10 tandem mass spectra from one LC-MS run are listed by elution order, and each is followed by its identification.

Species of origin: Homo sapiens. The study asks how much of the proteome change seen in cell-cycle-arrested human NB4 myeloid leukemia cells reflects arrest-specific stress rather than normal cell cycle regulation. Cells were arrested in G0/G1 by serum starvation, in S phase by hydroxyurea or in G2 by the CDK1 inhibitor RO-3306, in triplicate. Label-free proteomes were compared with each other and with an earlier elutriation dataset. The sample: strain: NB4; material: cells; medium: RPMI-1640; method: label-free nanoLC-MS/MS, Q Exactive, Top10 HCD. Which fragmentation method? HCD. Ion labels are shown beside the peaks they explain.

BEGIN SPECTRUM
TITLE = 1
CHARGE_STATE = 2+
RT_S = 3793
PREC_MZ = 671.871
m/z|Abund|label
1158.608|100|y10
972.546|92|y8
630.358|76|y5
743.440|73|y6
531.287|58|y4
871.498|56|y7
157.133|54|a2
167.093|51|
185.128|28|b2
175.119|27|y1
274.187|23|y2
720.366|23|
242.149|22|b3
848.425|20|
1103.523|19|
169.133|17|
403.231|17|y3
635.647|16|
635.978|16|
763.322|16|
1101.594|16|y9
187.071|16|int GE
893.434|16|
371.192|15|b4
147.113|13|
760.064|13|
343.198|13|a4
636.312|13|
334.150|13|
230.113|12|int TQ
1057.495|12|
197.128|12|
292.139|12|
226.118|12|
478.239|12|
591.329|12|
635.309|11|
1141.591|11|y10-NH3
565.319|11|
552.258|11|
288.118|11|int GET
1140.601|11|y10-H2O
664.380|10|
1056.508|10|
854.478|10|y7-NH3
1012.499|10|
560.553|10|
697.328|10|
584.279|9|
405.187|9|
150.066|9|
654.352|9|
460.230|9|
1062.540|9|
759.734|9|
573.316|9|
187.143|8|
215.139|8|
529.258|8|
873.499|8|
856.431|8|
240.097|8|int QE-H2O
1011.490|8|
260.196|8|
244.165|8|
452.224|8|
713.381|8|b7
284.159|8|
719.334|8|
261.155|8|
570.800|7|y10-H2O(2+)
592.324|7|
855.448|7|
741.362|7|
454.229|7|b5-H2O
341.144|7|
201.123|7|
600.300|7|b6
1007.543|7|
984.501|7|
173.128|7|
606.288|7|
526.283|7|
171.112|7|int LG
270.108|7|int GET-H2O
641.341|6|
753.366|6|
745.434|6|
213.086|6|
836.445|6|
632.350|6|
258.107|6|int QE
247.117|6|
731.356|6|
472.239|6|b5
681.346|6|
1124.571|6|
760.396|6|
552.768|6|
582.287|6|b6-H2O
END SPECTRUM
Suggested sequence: ALGETQLVQEVR
Assignment confidence: 99%

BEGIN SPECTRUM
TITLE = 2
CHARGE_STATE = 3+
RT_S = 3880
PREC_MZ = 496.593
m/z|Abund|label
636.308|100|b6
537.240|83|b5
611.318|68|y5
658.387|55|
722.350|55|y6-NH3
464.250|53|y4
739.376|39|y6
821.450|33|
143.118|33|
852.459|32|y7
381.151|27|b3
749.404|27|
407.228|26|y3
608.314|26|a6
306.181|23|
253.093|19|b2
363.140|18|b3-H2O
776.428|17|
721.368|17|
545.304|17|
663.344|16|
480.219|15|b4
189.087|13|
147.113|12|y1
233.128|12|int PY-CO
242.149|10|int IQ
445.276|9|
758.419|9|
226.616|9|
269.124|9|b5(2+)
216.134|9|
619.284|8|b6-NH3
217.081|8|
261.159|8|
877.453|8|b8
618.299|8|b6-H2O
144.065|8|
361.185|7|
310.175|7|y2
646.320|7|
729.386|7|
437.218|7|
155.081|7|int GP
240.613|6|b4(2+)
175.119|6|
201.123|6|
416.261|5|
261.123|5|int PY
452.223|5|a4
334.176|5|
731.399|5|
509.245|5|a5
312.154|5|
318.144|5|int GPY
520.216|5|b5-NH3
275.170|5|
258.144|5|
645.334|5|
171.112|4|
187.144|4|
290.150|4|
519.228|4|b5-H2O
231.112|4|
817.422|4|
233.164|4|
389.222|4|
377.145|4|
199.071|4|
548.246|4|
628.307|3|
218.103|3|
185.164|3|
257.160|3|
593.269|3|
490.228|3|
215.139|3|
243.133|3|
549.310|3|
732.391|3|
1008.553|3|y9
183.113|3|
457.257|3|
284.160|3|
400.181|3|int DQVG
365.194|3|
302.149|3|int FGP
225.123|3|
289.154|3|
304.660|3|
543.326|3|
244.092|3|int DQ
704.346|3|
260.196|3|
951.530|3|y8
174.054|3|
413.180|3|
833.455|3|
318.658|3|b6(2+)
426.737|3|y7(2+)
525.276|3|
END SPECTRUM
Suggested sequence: HDQVGVIQFGPYK
Assignment confidence: 99%

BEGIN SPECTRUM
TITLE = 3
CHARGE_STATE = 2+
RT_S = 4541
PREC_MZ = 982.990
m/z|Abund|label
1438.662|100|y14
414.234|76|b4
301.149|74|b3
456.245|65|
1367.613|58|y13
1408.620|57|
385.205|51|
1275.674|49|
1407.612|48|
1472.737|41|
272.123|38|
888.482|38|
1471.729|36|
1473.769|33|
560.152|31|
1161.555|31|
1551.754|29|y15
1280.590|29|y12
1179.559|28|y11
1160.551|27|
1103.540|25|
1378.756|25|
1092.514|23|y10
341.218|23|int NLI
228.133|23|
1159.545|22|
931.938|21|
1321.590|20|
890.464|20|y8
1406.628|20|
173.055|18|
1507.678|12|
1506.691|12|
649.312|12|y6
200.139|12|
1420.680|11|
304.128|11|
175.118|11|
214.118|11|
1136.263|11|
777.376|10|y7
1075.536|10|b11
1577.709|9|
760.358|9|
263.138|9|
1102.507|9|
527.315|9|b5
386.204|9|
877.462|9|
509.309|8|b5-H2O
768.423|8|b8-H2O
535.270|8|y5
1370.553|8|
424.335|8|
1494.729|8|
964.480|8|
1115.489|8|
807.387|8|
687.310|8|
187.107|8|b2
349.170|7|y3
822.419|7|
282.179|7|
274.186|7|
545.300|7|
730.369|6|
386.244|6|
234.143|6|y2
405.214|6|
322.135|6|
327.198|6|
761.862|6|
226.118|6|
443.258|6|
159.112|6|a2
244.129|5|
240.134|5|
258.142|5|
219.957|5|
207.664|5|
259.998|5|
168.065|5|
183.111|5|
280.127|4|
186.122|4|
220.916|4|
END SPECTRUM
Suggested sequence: SVNLIASTSSDIQNSVDSK
Assignment confidence: 99%

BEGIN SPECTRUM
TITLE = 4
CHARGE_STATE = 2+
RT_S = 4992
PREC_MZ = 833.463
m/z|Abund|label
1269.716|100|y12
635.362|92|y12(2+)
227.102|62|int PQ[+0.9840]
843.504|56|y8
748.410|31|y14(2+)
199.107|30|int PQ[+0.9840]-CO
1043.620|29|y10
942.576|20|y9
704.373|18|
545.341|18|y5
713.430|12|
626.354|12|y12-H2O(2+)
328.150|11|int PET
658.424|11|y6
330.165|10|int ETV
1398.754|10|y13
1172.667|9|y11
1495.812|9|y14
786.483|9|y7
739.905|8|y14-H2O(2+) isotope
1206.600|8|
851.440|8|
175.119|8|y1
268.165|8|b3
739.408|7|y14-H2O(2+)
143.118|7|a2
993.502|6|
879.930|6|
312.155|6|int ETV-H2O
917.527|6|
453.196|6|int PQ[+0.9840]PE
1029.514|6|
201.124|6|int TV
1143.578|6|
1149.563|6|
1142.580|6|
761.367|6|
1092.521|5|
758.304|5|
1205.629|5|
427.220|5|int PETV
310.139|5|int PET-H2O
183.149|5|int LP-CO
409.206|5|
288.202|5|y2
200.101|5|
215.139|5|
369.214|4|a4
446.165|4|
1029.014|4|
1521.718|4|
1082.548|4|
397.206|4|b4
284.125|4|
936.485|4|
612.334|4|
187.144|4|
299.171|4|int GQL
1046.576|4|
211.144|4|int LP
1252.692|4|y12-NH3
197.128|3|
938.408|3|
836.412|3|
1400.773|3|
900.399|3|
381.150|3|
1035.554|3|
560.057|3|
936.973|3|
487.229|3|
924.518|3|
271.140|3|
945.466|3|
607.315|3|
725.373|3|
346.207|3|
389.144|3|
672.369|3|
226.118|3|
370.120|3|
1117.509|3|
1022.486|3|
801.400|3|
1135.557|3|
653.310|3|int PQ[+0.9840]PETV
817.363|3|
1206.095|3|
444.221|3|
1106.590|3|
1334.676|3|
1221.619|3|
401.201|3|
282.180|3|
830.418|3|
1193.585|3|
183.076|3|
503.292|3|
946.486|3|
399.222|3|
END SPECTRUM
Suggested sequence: GLPQ[+0.9840]PETVGQLGTVLR
Assignment confidence: 99%

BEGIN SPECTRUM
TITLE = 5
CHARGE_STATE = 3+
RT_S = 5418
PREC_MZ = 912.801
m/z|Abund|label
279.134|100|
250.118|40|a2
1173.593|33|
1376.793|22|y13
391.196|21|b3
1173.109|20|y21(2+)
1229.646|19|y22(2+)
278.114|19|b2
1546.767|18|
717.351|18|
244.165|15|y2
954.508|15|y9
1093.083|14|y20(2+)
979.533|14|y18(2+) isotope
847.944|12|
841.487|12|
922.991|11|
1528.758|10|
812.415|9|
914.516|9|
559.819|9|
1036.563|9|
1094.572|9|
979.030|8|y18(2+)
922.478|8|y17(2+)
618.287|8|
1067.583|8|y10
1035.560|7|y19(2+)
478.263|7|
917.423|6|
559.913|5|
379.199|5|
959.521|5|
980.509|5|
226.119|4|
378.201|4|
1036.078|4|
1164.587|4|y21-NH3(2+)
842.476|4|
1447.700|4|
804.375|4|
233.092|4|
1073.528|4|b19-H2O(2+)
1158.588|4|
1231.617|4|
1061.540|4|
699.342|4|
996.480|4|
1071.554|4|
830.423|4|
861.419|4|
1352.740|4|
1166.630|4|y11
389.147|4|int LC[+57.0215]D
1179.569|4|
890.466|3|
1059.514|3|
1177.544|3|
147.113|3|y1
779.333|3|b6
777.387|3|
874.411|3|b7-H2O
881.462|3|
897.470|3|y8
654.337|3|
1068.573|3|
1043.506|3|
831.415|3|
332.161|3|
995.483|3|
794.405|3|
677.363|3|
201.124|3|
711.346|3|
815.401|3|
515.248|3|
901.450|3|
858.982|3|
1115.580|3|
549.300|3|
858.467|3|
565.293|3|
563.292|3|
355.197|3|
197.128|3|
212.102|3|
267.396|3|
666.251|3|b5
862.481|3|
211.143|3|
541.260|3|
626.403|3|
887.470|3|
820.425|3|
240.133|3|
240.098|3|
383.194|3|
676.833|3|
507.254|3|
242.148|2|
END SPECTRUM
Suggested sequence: NYLC[+57.0215]DLIESNHPIVLGPNNTNLPK as its M+1 isotope
Assignment confidence: 90%

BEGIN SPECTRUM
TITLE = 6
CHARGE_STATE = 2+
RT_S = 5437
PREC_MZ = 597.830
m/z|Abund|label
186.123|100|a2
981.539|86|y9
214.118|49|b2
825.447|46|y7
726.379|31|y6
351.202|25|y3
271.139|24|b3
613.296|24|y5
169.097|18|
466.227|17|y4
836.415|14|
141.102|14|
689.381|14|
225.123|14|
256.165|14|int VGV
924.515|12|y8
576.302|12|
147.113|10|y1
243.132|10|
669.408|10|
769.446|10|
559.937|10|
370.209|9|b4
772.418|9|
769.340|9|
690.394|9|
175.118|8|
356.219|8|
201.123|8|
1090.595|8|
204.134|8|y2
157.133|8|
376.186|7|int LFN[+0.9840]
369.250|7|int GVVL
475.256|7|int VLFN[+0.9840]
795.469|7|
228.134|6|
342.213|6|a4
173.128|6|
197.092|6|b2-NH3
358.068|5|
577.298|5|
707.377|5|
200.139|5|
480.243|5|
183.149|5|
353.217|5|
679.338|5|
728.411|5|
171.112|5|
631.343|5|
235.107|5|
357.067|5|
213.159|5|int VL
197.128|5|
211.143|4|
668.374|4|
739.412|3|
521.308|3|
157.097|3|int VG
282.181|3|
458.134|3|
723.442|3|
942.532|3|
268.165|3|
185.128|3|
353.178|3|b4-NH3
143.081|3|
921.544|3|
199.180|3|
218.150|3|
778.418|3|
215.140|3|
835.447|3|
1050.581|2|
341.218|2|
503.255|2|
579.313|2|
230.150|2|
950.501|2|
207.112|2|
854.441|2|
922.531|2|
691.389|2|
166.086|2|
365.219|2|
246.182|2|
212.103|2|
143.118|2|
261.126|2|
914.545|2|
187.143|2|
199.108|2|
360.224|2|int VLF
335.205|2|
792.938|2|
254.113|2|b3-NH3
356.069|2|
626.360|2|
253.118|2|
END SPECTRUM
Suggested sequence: NVGVVLFN[+0.9840]FGK
Assignment confidence: 99%

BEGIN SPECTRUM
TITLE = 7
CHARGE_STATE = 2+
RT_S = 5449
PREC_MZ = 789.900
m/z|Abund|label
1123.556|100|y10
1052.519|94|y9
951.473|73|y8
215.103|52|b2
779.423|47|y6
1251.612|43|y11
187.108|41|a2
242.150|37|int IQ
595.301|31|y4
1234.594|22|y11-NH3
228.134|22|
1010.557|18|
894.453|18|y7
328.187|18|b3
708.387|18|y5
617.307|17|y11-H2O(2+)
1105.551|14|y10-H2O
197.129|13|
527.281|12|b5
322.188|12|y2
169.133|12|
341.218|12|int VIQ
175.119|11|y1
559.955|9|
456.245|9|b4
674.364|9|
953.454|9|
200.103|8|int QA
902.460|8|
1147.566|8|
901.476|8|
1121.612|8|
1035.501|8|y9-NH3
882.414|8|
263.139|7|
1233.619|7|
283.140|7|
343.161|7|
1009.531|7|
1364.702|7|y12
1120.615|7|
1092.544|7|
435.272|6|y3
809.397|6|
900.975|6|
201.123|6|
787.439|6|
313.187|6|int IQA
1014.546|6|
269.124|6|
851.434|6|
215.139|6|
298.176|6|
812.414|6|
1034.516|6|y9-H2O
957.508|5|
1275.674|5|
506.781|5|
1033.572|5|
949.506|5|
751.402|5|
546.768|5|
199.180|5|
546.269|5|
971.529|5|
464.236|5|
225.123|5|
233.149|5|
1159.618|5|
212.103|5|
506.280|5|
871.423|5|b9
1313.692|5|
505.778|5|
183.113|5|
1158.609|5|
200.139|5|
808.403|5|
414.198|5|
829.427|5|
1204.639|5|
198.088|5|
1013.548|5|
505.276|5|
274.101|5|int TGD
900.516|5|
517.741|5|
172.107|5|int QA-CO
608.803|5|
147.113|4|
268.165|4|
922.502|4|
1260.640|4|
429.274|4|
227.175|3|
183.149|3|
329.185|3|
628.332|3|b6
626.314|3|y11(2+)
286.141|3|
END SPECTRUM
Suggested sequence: DVIQATGDAIC[+57.0215]IFR
Assignment confidence: 99%

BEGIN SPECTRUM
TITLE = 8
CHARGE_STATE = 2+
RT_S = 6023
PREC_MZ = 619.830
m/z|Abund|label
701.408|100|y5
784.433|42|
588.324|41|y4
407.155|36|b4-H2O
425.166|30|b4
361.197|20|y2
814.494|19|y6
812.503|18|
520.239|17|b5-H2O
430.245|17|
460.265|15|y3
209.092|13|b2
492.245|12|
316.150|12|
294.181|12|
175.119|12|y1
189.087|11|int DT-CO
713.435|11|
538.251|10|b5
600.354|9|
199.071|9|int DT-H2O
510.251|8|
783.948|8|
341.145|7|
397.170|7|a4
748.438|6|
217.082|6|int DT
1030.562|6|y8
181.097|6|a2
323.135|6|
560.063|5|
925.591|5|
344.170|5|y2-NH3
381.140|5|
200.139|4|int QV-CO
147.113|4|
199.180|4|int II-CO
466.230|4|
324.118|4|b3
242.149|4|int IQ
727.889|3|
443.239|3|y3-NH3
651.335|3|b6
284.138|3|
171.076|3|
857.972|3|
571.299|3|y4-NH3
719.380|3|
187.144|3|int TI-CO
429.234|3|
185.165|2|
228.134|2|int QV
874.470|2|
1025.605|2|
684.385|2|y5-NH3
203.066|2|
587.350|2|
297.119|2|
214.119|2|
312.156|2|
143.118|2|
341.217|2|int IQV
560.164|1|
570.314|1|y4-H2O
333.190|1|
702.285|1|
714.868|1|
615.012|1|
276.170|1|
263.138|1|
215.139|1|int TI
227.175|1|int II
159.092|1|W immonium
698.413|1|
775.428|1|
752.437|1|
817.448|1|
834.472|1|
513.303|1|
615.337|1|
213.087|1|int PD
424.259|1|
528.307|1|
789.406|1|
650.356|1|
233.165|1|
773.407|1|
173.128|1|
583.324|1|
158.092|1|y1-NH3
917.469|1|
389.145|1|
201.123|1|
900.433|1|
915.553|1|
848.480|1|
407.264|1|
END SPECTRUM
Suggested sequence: [-17.0265]-QPDTIIQVWR
Assignment confidence: 99%

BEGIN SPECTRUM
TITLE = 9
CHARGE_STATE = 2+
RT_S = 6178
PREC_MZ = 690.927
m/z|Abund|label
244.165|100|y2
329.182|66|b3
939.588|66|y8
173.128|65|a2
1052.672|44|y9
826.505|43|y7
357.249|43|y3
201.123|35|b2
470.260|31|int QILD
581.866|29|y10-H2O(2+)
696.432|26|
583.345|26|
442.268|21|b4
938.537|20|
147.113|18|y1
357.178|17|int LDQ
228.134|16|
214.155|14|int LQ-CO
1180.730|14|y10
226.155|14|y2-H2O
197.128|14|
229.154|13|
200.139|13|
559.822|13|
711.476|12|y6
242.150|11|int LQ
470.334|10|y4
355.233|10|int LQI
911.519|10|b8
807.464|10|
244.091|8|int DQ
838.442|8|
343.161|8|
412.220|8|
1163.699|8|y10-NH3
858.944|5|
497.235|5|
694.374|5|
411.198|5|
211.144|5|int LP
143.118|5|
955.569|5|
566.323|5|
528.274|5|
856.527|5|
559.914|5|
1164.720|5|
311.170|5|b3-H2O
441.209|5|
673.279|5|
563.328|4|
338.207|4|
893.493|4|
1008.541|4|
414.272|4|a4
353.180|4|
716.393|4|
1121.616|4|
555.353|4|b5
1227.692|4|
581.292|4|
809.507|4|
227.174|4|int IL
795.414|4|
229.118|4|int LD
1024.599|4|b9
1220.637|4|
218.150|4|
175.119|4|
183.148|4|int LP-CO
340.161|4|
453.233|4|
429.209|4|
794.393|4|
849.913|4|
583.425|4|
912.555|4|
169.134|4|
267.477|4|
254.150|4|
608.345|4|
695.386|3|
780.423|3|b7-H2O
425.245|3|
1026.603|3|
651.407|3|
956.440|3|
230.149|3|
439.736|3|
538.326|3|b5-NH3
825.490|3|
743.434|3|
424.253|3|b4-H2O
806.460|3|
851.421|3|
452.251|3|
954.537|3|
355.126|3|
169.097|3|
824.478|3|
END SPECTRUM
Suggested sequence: SLQILDQLLLPK
Assignment confidence: 99%

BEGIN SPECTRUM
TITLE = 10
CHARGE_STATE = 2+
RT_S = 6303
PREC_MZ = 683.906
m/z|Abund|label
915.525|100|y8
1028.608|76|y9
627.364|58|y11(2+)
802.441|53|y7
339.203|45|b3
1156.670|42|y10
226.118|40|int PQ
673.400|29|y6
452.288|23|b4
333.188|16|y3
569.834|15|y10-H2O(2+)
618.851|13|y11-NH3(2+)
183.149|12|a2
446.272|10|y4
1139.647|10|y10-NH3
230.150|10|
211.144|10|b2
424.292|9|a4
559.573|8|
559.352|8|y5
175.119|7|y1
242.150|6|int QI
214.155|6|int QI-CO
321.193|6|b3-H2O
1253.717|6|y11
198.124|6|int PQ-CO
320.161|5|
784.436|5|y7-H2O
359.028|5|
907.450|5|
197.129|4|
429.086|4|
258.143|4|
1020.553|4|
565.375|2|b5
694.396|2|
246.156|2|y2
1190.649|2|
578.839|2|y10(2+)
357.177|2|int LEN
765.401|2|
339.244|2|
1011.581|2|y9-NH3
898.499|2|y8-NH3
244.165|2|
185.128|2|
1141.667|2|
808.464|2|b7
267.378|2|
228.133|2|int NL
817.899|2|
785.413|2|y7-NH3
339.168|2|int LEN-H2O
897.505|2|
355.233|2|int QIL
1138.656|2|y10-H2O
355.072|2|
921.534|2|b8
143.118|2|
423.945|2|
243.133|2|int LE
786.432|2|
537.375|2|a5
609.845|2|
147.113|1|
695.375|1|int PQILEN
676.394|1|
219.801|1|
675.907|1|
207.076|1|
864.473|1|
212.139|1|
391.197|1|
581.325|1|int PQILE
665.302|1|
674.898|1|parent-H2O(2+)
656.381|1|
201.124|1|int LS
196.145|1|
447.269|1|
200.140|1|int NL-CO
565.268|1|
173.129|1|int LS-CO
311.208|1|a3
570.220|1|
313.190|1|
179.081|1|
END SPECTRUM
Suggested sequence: LPQILENLLSAR
Assignment confidence: 99%